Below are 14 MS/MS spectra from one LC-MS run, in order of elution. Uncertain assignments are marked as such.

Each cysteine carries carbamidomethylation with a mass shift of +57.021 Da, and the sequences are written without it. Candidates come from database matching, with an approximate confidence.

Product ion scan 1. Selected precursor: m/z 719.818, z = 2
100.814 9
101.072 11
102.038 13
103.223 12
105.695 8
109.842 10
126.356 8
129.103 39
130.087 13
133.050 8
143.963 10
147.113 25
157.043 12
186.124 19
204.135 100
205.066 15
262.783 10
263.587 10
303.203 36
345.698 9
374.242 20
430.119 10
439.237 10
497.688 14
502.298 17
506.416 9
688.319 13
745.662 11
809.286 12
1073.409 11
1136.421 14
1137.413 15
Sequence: GM(ox)VQGM(ox)EDIAGGGGK (0.30)
Fragment ions: 101.07 imm Q, 129.10 y1-18, 130.09 y1-17, 147.11 y1, 186.12 y2-18, 204.14 y2, 205.07 b2

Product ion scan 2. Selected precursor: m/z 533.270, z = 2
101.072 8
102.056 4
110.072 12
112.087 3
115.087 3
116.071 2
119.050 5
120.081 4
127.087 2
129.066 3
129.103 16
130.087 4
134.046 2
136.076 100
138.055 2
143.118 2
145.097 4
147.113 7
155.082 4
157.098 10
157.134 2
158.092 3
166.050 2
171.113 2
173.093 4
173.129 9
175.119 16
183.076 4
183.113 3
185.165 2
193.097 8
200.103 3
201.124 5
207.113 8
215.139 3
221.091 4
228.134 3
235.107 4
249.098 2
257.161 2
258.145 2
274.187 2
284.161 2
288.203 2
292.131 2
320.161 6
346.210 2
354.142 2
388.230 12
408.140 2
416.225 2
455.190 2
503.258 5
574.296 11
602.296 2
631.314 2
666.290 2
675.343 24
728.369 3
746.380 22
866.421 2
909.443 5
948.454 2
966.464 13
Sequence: VGGSLGFTDGR (0.40)
Fragment ions: 112.09 imm R-17, 120.08 imm F, 129.10 a2, 157.10 b2, 158.09 y1-17, 175.12 y1, 909.44 y9, 948.45 y10-18, 966.46 y10

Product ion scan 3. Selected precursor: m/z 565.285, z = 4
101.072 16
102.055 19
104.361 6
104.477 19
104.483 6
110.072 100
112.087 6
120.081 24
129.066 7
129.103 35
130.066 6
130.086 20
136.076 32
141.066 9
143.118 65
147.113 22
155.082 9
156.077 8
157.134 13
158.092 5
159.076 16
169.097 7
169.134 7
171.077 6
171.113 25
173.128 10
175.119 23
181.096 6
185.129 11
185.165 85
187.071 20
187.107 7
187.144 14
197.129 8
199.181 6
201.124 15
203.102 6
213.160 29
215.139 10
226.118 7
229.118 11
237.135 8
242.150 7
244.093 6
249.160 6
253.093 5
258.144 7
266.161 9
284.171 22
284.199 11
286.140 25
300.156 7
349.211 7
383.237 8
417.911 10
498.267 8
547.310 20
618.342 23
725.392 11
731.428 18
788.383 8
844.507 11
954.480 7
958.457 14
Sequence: unassigned

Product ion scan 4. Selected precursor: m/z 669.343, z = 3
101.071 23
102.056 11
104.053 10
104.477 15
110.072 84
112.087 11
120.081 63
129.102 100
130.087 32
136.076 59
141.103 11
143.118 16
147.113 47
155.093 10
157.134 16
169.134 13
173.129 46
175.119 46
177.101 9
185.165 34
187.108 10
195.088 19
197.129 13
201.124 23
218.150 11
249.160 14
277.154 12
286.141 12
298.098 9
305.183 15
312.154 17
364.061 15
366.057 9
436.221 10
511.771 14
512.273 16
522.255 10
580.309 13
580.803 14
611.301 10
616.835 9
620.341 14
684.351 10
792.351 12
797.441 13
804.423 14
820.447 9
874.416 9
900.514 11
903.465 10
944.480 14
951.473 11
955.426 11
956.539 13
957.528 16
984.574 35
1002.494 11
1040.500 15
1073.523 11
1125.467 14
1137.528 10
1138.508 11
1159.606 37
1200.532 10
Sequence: no reliable match

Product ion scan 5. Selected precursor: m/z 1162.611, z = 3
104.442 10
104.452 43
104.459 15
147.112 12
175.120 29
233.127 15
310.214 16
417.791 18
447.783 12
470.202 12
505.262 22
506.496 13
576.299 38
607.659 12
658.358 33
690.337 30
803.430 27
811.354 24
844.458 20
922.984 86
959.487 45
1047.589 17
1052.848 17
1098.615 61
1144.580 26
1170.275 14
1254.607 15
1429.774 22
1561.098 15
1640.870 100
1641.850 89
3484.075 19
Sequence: unassigned

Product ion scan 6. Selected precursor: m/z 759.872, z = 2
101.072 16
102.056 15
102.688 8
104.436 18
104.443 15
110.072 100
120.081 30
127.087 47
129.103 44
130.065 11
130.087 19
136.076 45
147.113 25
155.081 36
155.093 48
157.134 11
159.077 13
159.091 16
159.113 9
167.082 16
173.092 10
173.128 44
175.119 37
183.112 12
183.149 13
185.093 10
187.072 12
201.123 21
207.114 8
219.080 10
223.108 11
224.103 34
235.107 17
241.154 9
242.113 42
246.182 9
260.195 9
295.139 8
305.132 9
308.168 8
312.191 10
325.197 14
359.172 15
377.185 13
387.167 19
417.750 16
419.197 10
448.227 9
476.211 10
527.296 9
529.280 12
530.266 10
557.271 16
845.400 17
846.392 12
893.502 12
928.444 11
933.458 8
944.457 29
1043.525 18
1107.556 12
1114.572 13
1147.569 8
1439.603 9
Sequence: no confident match

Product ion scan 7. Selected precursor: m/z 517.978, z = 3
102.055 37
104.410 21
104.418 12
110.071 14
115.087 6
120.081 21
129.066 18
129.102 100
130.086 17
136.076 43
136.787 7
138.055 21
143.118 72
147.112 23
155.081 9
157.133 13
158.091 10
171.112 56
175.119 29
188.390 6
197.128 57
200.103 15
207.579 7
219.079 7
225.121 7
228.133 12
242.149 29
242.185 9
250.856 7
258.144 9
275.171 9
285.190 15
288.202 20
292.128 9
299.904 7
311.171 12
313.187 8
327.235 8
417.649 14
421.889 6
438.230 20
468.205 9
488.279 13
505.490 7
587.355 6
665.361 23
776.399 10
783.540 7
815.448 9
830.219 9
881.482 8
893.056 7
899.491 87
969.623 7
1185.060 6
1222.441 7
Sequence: VAAGLLKPSAGVAELR (0.90)
Fragment ions: 102.06 imm E, 143.12 a2, 158.09 y1-17, 171.11 b2, 175.12 y1, 200.10 int AAG, 228.13 int AGV, 242.15 b3, 288.20 y2, 313.19 int KPS, 488.28 y4, 587.36 y5, 881.48 y9-18, 899.49 y9

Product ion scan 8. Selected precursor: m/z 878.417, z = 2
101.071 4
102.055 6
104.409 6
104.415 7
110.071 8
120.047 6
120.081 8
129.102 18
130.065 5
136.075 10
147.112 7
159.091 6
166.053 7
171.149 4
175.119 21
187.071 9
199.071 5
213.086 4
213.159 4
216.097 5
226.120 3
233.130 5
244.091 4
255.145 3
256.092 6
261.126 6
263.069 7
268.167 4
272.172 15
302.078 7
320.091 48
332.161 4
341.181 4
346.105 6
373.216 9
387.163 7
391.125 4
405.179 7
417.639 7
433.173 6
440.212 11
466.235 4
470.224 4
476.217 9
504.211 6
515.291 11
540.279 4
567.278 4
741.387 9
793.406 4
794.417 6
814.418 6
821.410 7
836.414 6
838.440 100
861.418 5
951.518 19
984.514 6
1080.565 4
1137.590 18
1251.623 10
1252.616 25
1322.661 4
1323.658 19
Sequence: GDM(ox)LANGELPPEAATPR isolated at M+1 (0.90)
Fragment ions: 102.06 imm E, 175.12 y1, 187.07 int GE, 233.13 int M(ox)L-28, 255.15 y2-17, 256.09 b3-64, 261.13 int M(ox)L, 263.07 int DM(ox), 272.17 y2, 302.08 b3-18, 320.09 b3, 332.16 int M(ox)LA, 341.18 int AATP, 373.22 y3, 405.18 a4, 433.17 b4, 440.21 b5-64, 470.22 int PEAAT, 476.22 a5, 504.21 b5, 515.29 y5, 567.28 int PPEAAT, 741.39 y7, 821.41 y8-17, 838.44 y8, 951.52 y9, 1080.57 y10, 1137.59 y11, 1251.62 y12, 1252.62 y12 isotope, 1322.66 y13, 1323.66 y13 isotope

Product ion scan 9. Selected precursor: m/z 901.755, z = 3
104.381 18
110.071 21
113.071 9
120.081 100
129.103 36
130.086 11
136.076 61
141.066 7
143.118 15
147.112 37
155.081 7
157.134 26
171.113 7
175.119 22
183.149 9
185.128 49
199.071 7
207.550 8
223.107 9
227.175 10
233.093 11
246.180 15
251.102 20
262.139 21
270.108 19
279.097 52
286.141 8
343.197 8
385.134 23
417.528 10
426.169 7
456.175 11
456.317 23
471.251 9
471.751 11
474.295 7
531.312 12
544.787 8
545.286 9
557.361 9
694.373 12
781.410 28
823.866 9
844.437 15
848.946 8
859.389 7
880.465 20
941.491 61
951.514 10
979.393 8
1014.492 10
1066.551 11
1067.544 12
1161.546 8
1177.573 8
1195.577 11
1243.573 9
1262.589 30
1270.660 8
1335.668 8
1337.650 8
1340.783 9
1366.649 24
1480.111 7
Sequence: unassigned

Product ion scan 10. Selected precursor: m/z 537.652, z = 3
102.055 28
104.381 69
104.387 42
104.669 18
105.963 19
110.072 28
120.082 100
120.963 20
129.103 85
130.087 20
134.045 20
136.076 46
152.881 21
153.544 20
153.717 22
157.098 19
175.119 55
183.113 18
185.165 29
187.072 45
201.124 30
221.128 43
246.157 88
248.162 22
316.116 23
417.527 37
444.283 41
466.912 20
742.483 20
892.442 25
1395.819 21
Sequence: unidentified

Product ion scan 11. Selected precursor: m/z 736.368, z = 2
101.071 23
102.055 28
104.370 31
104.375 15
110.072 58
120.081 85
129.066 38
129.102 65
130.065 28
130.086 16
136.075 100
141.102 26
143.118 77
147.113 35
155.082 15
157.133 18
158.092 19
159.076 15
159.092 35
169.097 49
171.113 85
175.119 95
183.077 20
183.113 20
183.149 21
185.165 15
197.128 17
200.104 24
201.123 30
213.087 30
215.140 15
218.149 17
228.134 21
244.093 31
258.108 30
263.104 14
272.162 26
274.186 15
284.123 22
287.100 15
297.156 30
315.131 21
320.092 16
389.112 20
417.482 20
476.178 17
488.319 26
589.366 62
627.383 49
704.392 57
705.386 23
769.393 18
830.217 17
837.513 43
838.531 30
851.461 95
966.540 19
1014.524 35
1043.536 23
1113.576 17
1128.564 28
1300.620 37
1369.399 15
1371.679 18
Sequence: no confident match

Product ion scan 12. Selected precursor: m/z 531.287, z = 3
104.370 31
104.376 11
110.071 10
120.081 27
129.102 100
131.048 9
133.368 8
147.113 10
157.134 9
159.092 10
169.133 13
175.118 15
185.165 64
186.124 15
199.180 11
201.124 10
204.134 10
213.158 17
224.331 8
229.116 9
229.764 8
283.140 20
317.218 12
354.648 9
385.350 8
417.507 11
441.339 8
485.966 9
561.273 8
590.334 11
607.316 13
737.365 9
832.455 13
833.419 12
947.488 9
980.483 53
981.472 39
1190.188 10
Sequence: no reliable match

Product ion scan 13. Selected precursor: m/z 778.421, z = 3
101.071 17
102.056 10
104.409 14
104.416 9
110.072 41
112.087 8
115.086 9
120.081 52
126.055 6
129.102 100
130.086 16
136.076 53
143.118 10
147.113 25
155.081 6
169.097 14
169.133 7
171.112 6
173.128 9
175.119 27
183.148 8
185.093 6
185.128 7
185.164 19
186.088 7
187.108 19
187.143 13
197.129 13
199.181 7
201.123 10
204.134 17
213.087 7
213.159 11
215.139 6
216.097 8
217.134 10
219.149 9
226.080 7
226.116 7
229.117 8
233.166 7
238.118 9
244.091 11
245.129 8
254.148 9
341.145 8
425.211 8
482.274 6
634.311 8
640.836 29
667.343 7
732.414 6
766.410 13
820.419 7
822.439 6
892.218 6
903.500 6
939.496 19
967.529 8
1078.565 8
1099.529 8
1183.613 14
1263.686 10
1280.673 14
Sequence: no confident match

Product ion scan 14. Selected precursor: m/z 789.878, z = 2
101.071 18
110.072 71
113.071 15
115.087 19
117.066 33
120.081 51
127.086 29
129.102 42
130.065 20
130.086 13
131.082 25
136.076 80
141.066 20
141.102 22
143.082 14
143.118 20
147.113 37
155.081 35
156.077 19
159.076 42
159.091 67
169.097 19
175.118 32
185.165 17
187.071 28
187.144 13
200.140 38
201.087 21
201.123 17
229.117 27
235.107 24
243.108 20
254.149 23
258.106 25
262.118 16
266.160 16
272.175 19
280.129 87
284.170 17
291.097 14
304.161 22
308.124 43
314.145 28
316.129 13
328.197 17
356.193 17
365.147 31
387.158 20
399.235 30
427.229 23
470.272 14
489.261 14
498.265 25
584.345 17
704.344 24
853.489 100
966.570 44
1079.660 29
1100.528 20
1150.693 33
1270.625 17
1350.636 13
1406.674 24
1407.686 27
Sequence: no reliable match

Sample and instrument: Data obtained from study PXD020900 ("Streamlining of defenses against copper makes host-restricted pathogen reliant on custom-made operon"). The origin of the sample is Bordetella bronchiseptica. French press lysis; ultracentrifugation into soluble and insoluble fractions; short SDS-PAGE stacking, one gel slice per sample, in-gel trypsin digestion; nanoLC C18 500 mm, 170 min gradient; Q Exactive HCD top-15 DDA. Sample details: material: cells; medium: Stainer-Scholte medium. Proteins were digested with trypsin. Acquired on Q Exactive.